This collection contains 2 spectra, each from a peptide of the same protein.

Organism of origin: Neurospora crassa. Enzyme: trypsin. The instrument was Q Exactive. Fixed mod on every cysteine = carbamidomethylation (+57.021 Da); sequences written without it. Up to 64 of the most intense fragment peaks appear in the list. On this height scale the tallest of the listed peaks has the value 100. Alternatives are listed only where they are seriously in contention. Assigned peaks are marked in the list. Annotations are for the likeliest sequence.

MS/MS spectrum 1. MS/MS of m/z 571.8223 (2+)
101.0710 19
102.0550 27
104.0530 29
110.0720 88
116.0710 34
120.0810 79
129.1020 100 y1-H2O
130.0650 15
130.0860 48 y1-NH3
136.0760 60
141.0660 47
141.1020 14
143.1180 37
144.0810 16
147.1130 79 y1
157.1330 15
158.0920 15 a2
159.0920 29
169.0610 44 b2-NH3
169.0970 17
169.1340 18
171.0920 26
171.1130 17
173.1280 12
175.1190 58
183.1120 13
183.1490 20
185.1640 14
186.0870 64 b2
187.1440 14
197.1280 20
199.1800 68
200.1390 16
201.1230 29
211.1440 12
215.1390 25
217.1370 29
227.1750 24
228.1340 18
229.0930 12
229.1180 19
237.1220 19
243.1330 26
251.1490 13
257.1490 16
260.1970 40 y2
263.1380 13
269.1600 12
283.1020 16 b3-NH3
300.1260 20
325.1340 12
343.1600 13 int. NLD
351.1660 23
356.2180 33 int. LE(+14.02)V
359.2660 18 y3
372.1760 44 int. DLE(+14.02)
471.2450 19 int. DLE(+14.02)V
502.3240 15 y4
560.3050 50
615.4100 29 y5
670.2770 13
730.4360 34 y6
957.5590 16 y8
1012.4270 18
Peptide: ANNLDLE(+14.02)VIK [high]

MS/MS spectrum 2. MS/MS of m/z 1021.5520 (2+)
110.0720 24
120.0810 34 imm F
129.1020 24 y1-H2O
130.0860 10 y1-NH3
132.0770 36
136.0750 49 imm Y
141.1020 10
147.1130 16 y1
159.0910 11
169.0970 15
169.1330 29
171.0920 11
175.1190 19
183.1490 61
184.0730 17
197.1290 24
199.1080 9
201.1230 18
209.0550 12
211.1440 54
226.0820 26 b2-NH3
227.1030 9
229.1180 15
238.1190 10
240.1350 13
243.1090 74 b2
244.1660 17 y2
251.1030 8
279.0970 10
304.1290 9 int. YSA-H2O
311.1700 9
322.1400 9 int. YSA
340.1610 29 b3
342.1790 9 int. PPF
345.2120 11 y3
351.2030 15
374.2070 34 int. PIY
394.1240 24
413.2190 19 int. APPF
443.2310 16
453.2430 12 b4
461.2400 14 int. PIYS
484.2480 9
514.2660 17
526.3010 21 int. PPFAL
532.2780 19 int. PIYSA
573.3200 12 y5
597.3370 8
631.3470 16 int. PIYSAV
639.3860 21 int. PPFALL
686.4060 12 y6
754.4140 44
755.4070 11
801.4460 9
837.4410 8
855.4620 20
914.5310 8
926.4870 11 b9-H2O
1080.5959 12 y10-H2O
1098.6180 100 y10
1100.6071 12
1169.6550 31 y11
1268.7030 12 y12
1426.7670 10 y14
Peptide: NQPIYSAVAPPFALLDTPK [very high]

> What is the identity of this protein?
Elongation factor 1-gamma (NCU03826, Q7S7R7).

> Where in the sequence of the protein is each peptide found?
ANNLDLEVIK (24-33), NQPIYSAVAPPFALLDTPK (194-212).

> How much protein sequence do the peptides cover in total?
7% coverage, from 29 of 408 residues.